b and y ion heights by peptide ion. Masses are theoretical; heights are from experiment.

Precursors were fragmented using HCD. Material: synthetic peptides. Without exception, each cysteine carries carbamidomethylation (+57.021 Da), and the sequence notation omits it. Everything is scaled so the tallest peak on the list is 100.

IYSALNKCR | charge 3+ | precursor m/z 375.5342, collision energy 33
175.119 (24) = y1
232.126 (1) = y3^2
277.155 (3) = b2
289.147 (14) = y4^2
335.150 (27) = y2
345.689 (30) = y5^2
364.187 (1) = b3
381.208 (28) = y6^2
424.724 (43) = y7^2
463.245 (37) = y3
506.256 (12) = y8^2
577.287 (100) = y4
690.372 (55) = y5
761.409 (39) = y6
848.441 (35) = y7

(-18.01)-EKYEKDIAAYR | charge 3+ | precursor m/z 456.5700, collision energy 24
175.119 (3) = y1
205.113 (2) = y3^2
240.134 (17) = b2
240.632 (5) = y4^2
297.174 (5) = y5^2
330.671 (1) = b5^2
338.182 (13) = y2
388.185 (34) = b6^2
403.198 (7) = b3
409.219 (52) = y3
418.735 (10) = y7^2
444.727 (22) = b7^2
480.257 (100) = y4
483.256 (7) = y8^2
515.764 (2) = b9^2
532.240 (8) = b4
564.788 (33) = y9^2
593.341 (16) = y5
660.335 (7) = b5
708.367 (8) = y6
775.362 (14) = b6
836.462 (1) = y7
888.446 (4) = b7
959.483 (1) = b8

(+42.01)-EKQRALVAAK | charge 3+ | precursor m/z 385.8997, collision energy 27
147.113 (36) = y1
194.631 (1) = y4^2
218.150 (16) = y2
289.187 (15) = y3
292.661 (10) = b4^2
328.180 (6) = b5^2
364.742 (11) = y7^2
384.722 (6) = b6^2
388.255 (17) = y4
428.214 (1) = b3
428.772 (59) = y8^2
434.256 (12) = b7^2
469.775 (14) = b8^2
492.819 (100) = y9^2
501.340 (5) = y5
505.293 (7) = b9^2
572.377 (4) = y6
655.352 (3) = b5
768.436 (5) = b6
856.536 (2) = y8
867.505 (3) = b7
938.542 (5) = b8